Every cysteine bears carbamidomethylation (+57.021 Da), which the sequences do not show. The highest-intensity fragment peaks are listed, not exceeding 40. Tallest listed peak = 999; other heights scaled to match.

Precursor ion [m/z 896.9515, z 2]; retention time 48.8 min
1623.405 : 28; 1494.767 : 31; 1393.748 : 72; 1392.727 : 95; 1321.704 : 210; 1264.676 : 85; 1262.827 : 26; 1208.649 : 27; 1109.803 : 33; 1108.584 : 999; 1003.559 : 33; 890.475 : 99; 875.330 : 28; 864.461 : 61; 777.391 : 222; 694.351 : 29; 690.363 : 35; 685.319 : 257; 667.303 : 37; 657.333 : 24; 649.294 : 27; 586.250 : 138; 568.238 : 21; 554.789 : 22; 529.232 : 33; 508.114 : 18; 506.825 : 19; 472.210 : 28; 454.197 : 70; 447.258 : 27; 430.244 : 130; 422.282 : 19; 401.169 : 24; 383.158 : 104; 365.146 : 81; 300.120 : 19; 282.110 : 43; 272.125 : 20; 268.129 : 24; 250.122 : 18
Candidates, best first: {"DPSTAGGVPFGLYTPASR": "secure"}
Modifications: none; Molecular formula: C80H121N21O26; Monoisotopic mass: 1791.8792 Da; Mass error: +5.2 ppm; Intensity explained: 73%; Bonds covered: 9 of 17; Precursor neutral mass: 1791.888 Da; Residues the ladder does not order: D1-S3, P9-F10, G11-L12, Y13-T14, P15-R18
Peak labels: {"1108.584": "y10", "685.319": "b8", "1321.704": "y13", "586.250": "b7", "430.244": "y4", "383.158": "b4-H2O", "1392.727": "y14", "1264.676": "y12", "454.197": "b5-H2O", "864.461": "y8", "282.110": "b3-H2O", "667.303": "b8-H2O", "529.232": "b6", "694.351": "y6", "472.210": "b5", "401.169": "b4", "554.789": "y10^2+", "568.238": "b7-H2O", "272.125": "a3", "300.120": "b3"}

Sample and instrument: The sample material stems from Homo sapiens. Note that fragmentation was by HCD.